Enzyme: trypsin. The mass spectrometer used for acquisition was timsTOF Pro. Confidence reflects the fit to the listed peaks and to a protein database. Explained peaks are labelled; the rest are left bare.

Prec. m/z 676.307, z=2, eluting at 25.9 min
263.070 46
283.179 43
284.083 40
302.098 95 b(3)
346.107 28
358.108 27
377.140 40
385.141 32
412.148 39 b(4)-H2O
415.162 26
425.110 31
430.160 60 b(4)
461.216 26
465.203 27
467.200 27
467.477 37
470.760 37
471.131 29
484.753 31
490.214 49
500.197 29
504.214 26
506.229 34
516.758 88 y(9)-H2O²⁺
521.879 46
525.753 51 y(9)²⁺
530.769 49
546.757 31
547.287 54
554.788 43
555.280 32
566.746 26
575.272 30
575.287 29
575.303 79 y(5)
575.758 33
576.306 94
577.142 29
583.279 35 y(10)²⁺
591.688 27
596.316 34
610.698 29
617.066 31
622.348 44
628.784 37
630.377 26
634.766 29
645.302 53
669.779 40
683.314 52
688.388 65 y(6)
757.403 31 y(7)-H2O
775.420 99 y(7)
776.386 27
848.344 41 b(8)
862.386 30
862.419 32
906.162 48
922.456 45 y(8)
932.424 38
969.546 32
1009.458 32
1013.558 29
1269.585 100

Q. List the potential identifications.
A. DADQM[Oxidation]SIAEVEK
Certainty: 0.99